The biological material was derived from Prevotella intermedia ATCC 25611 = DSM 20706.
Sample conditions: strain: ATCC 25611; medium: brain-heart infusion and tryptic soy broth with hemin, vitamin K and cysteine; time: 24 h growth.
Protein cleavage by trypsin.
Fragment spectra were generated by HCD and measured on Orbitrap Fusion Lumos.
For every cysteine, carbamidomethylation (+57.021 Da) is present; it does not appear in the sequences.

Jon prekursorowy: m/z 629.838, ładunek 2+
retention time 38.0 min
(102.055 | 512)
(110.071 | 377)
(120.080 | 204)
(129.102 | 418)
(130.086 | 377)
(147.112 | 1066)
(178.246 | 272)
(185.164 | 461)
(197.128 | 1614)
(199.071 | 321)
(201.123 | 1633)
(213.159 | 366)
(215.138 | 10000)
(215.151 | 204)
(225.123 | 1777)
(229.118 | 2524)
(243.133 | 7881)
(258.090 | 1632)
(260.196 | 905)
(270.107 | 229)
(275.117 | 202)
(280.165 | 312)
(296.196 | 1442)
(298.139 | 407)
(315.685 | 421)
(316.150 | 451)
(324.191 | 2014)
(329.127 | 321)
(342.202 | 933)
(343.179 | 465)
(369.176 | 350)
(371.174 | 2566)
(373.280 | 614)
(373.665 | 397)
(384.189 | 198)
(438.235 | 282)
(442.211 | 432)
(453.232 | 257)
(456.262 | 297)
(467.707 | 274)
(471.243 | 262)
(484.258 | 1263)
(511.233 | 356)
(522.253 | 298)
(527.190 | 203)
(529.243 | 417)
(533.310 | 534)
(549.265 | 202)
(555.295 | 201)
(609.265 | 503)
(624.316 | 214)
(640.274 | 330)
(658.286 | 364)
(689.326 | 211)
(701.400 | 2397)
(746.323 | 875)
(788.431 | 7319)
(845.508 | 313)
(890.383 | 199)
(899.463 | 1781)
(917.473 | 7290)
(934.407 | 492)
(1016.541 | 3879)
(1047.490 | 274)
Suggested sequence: ELVESAPCIIK, probability 0.99
Monoisotopic mass: 1257.6639 Da
Intensity explained: 83%
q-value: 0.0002
Protein's organism: Prevotella intermedia
Order taken from the database: E1-L2
Explained peaks: 147.112: y1 | 260.196: y2 | 373.280: y3 | 533.310: y4 | 315.685: y5++ | 701.400: y6 | 788.431: y7 | 917.473: y8 | 1016.541: y9 | 243.133: b2 | 342.202: b3 | 471.243: b4 | 129.102: y1-H2O | 130.086: y1-NH3 | 899.463: y8-H2O | 225.123: b2-H2O | 324.191: b3-H2O | 453.232: b4-H2O | 102.055: a1 | 215.138: a2 | 185.164: int LV-CO | 201.123: int VE-CO | 213.159: int LV | 229.118: int VE | 258.090: int PC | 298.139: int VES-H2O | 316.150: int VES | 329.127: int APC | 371.174: int PCI | 442.211: int APCI | 484.258: int PCII